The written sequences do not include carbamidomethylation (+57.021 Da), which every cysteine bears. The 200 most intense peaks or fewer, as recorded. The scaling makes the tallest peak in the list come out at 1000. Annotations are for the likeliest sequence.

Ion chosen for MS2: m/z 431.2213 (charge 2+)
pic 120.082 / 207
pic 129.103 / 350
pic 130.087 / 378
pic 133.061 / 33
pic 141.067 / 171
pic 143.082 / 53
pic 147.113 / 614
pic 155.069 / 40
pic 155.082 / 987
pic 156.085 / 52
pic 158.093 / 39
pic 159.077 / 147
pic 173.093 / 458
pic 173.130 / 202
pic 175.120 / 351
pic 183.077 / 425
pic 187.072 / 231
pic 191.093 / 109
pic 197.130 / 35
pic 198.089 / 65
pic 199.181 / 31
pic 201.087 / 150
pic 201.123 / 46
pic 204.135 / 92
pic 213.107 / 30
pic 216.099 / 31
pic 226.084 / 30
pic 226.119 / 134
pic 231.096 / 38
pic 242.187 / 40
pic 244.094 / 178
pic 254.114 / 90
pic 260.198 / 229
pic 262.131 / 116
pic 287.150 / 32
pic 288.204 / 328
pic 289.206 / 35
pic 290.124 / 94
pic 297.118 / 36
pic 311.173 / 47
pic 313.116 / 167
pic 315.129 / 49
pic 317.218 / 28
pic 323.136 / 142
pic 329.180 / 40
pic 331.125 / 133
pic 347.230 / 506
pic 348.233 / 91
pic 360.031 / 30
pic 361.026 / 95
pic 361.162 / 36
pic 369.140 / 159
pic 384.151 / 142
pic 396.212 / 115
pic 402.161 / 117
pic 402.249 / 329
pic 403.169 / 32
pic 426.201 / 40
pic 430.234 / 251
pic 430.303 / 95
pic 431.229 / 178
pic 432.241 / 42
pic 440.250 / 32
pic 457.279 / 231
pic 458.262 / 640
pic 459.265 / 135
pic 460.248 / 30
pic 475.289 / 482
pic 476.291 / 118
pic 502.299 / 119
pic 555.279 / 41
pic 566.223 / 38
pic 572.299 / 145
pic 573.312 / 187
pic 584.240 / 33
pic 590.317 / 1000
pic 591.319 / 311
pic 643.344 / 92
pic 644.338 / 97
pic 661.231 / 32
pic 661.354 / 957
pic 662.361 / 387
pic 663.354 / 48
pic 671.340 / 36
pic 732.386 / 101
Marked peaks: 129.103 y1-H2O, 130.087 y1-NH3, 143.082 int(AA), 147.113 y1, 159.077 int(AD-CO), 173.093 a2, 173.130 int(SL-CO), 183.077 b2-H2O, 187.072 int(AD), 198.089 int(QS-H2O), 201.087 b2, 201.123 int(SL), 216.099 int(QS), 242.187 y2-H2O, 244.094 int(DQ), 254.114 b3-H2O, 260.198 y2, 287.150 y5-NH3(2+), 313.116 int(DQS-H2O), 315.129 int(ADQ), 331.125 int(DQS), 347.230 y3, 348.233 y3 13C, 369.140 b4-H2O, 402.161 int(ADQS), 457.279 y4-H2O, 458.262 y4-NH3, 459.265 y4-NH3 13C, 475.289 y4, 476.291 y4 13C, 590.317 y5, 591.319 y5 13C, 643.344 y6-H2O, 661.354 y6, 662.361 y6 13C, 732.386 y7
Proposed peptides: {"EAADQSLK": "near certain"}
Modifications: none | Formula: C35H60N10O15 | Precursor mass error: +4.7 ppm | Share of listed intensity explained: 63% | Bond coverage: 7 of 7 | Observed mass: 860.428 Da | Order not shown by the fragments: none

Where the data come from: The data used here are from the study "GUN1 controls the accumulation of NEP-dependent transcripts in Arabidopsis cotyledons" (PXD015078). Source organism: Arabidopsis thaliana. Conditions of this sample: strain: Col-0; genotype: wild type; material: seedlings (cotyledons); treatment: none (no lincomycin); time: 6 days after sowing; extract: soluble protein fraction. Enzyme: trypsin. Which instrument? Q Exactive.